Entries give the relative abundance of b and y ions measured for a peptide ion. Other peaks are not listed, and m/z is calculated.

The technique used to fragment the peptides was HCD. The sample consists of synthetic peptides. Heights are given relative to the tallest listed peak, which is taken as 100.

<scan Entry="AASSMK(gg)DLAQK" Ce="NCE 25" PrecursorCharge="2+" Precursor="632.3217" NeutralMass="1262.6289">
<mz>143.081 147.113 230.114 275.171 346.208 459.293 517.769 561.285 574.320 596.803 816.457 918.435 947.498 989.472 1034.530 1117.531 1121.562</mz>
<ab>21 34 10 13 23 14 32 100 17 20 43 12 19 14 35 19 35</ab>
<ann>"b2" "y1" "b3" "y2" "y3" "y4" "y8++" "y9++" "y5" "y10++" "y6" "b8" "y7" "b9" "y8" "b10" "y9"</ann>
</scan>

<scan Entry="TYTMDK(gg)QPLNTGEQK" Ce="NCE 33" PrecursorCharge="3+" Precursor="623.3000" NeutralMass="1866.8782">
<mz>147.113 265.118 275.171 366.166 404.214 443.735 461.235 562.283 676.326 686.347 789.410 802.391 886.463 982.430 1014.521 1371.686</mz>
<ab>13 25 9 7 2 11 13 19 44 5 15 4 100 5 8 3</ab>
<ann>"y1" "b2" "y2" "b3" "y3" "y8++" "y4" "y5" "y6" "y11++" "y7" "y13++" "y8" "b7" "y9" "y11"</ann>
</scan>

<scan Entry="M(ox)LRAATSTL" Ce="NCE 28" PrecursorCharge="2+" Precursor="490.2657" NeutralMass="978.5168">
<mz>132.102 233.150 280.155 320.182 330.679 360.206 374.195 417.228 421.229 488.265 559.302 660.350 719.405 747.382 832.489 848.429</mz>
<ab>83 62 5 4 18 10 3 6 2 4 35 85 41 98 4 100</ab>
<ann>"y1" "y2" "b5++" "y3" "b6++" "y7++" "b7++" "b3" "y4" "b4" "b5" "b6" "y7" "b7" "y8" "b8"</ann>
</scan>

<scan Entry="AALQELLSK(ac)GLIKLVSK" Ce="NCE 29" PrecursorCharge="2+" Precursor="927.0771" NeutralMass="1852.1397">
<mz>147.113 234.145 256.166 333.213 384.224 446.297 513.267 574.392 626.351 687.476 704.432 739.435 760.974 799.498 826.467 856.040 857.582 996.572 1027.687 1053.594 1114.719 1166.678 1227.803 1279.762 1340.888 1469.930 1520.941 1620.009</mz>
<ab>9 79 9 29 7 30 40 49 51 20 19 27 6 29 9 39 66 6 27 8 100 10 75 17 38 30 7 23</ab>
<ann>"y1" "y2" "b3" "y3" "b4" "y4" "b5" "y5" "b6" "y6" "b13++" "b7" "b14++" "y14++" "b8" "y15++" "y8" "b9" "y9" "b10" "y10" "b11" "y11" "b12" "y12" "y13" "b14" "b15"</ann>
</scan>

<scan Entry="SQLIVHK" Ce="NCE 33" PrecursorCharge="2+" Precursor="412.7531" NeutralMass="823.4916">
<mz>147.113 216.098 284.172 329.182 369.237 383.240 442.266 496.324 609.408</mz>
<ab>20 100 89 19 2 45 3 35 72</ab>
<ann>"y1" "b2" "y2" "b3" "y6++" "y3" "b4" "y4" "y5"</ann>
</scan>

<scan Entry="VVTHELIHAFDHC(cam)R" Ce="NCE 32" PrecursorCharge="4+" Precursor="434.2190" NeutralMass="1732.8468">
<mz>175.119 199.144 236.608 294.121 314.805 335.150 367.656 403.174 437.251 471.704 472.209 478.895 512.577 528.246 545.600 566.293 584.788 587.235 649.309 679.377 717.838 734.304 768.362 792.461 805.341 942.400 1055.484 1168.568</mz>
<ab>12 16 14 5 9 19 11 26 1 58 100 68 36 11 6 5 12 32 34 5 11 51 4 1 51 15 3 2</ab>
<ann>"y1" "b2" "y3++" "y4++" "y7+++" "y2" "y5++" "y6++" "b4" "y7++" "y3" "y11+++" "y12+++" "y8++" "y13+++" "b5" "y9++" "y4" "y10++" "b6" "y11++" "y5" "y12++" "b7" "y6" "y7" "y8" "y9"</ann>
</scan>

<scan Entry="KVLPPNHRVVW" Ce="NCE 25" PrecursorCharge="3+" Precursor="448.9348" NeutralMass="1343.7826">
<mz>205.097 228.171 304.166 341.255 348.701 438.307 454.248 471.785 502.775 521.319 559.317 570.854 608.851 649.403 696.394 810.437 907.490 1004.542</mz>
<ab>20 2 4 7 6 5 6 4 100 8 46 32 17 2 11 5 13 7</ab>
<ann>"y1" "b2" "y2" "b3" "y5++" "b4" "y7++" "b8++" "y8++" "b9++" "y9++" "b10++" "y10++" "b6" "y5" "y6" "y7" "y8"</ann>
</scan>

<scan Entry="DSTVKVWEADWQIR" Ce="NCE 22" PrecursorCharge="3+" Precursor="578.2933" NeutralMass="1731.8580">
<mz>175.119 203.066 208.634 288.203 301.674 304.114 359.188 394.706 403.182 408.716 416.262 459.227 473.237 508.756 531.277 552.267 601.801 602.341 630.346 659.309 665.849 715.383 717.368 723.338 765.907 779.880 788.405 809.423 816.425 917.448 945.468 1016.505 1103.527 1131.532 1202.595</mz>
<ab>17 37 1 24 25 5 20 23 7 5 48 7 18 12 3 9 1 71 21 5 30 46 80 3 100 2 65 5 21 13 28 7 5 17 2</ab>
<ann>"y1" "b2" "y3++" "y2" "y4++" "b3" "y5++" "y6++" "b4" "b7++" "y3" "y7++" "b8++" "b9++" "b5" "y8++" "y9++" "y4" "b6" "b11++" "y10++" "y11++" "y5" "b12++" "y12++" "b13++" "y6" "y13++" "b7" "y7" "b8" "b9" "y8" "b10" "y9"</ann>
</scan>

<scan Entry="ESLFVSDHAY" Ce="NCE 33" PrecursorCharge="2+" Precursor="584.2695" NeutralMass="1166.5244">
<mz>182.081 217.082 253.118 330.166 390.177 419.690 477.234 505.204 592.236 691.305 838.373 951.457 1038.489</mz>
<ab>13 25 3 15 36 4 4 12 100 94 75 18 5</ab>
<ann>"y1" "b2" "y2" "b3" "y3" "y7++" "b4" "y4" "y5" "y6" "y7" "y8" "y9"</ann>
</scan>

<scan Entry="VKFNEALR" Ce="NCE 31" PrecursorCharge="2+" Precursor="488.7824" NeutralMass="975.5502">
<mz>175.119 228.171 288.203 359.240 375.239 439.248 488.283 489.282 602.326 749.394 877.489</mz>
<ab>7 10 1 7 4 37 6 8 24 100 4</ab>
<ann>"y1" "b2" "y2" "y3" "b3" "y7++" "y4" "b4" "y5" "y6" "y7"</ann>
</scan>

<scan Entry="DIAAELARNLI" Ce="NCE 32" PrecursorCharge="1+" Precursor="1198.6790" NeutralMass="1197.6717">
<mz>229.118 300.155 371.193 500.235 515.330 586.367 613.319 684.356 699.451 828.494 840.457 899.531 954.500 970.568 1067.584 1083.652</mz>
<ab>4 15 16 35 8 8 20 11 42 4 27 4 14 12 11 100</ab>
<ann>"b2" "b3" "b4" "b5" "y4" "y5" "b6" "b7" "y6" "y7" "b8" "y8" "b9" "y9" "b10" "y10"</ann>
</scan>

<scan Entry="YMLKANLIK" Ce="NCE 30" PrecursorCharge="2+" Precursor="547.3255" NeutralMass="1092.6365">
<mz>147.113 244.166 260.197 295.111 373.281 400.274 408.195 465.794 686.456 721.370 799.540 834.454 930.581 947.538</mz>
<ab>32 40 15 33 6 11 2 10 41 2 100 8 29 4</ab>
<ann>"y1" "y4++" "y2" "b2" "y3" "y7++" "b3" "y8++" "y6" "b6" "y7" "b7" "y8" "b8"</ann>
</scan>

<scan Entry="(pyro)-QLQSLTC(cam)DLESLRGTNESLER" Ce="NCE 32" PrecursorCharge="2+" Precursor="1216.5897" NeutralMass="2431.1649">
<mz>175.119 225.123 353.182 417.246 440.214 504.278 553.298 587.812 631.328 633.320 654.346 695.850 747.363 752.392 809.905 848.411 889.921 905.432 929.403 940.444 996.986 1040.502 1261.650 1527.747 1928.902</mz>
<ab>31 2 13 3 12 17 5 1 21 3 9 3 4 100 5 1 2 15 3 3 2 3 2 3 3</ab>
<ann>"y1" "b2" "b3" "y3" "b4" "y4" "b5" "y10++" "y11++" "y5" "b6" "y12++" "y6" "y13++" "y14++" "y7" "y15++" "y8" "b8" "y16++" "y17++" "y18++" "y11" "b13" "b17"</ann>
</scan>

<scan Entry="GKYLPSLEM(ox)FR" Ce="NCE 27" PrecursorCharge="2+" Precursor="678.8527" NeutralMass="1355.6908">
<mz>175.119 186.124 349.187 448.221 462.271 469.223 504.763 598.265 650.342 711.349 798.381 895.434 1008.518 1171.582</mz>
<ab>1 17 16 9 33 1 2 2 1 1 5 100 15 17</ab>
<ann>"y1" "b2" "b3" "y7++" "b4" "y3" "y8++" "y4" "y10++" "y5" "y6" "y7" "y8" "y9"</ann>
</scan>